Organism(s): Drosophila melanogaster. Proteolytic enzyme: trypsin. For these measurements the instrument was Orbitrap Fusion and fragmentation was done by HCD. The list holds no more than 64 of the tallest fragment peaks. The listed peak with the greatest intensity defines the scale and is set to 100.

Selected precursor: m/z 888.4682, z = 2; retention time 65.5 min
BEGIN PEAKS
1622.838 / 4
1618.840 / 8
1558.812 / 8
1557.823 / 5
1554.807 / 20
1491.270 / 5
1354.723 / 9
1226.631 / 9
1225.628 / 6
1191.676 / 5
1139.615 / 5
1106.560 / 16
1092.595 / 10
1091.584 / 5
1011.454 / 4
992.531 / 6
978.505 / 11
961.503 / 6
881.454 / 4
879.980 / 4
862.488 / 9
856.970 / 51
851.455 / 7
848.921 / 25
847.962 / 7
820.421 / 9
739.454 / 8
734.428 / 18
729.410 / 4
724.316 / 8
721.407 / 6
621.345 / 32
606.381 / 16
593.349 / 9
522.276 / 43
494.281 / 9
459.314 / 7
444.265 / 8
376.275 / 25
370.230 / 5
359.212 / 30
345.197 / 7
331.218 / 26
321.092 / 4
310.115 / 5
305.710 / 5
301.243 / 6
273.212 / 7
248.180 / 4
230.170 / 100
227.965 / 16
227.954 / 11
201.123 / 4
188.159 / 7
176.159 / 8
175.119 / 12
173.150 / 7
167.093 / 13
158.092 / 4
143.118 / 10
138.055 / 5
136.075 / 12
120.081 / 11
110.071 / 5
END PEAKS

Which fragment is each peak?
mz,ion
376.28,y1 +K(tmt)
359.21,b1 +(tmt)-E
522.28,b2 +Y
621.35,b3 +V
734.43,b4 +I
862.49,b5 +Q
1106.56,b7 +ED
459.31,y2-CH4SO
606.38,y3-CH4SO
721.41,y4-CH4SO
978.51,y6-CH4SO
331.22,a1
494.28,a2
593.35,a3
120.08,imm. F
136.08,imm. Y
230.17,intact tag

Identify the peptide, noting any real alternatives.
(tmt)-EYVIQEDFM(ox)K(tmt)
Conf.: firm

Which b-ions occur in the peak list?
b1, b2, b3, b4, b5 and b7.